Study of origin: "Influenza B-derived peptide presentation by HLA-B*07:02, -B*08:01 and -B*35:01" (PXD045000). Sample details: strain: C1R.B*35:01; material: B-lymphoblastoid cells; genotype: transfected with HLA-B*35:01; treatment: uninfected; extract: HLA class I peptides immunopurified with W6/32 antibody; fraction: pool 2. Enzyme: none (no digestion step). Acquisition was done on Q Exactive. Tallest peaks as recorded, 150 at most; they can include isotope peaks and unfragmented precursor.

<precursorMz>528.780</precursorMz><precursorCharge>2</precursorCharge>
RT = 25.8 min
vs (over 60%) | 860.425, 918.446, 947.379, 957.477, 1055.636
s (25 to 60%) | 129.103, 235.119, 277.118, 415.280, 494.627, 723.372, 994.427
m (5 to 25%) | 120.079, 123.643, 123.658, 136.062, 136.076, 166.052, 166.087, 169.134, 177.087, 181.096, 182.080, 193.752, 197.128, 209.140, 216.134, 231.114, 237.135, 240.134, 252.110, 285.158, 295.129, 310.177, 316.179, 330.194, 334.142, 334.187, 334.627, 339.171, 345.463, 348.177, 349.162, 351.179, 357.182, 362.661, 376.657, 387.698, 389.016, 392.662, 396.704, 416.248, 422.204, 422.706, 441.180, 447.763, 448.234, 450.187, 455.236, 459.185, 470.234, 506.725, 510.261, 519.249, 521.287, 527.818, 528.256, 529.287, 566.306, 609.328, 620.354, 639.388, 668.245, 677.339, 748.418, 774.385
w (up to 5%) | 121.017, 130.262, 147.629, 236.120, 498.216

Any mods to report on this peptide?
No, none.

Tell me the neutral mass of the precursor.
1055.545 Da; that is (m/z − 1.00728) times 2.

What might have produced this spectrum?
  VPHNVSKEF (confident)

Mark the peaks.
y1 at 166.09, y2 at 295.13, y4 at 510.26, y5 at 609.33, y6 at 723.37, y7 at 860.43, y8 at 957.48, b2 at 197.13, b3 at 334.19, b4 at 448.23, y2-18 at 277.12, y7-17^2 at 422.20, y8-18^2 at 470.23, b3-18 at 316.18, a2 at 169.13, PHN internal at 349.16, HNV internal at 351.18, immonium F at 120.08

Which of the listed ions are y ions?
y1, y2, y4, y5, y6, y7 and y8.

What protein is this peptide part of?
Enhancer of mRNA-decapping protein 3 (EDC3, Q96F86), residues 263 to 271.

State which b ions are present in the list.
b2, b3 and b4.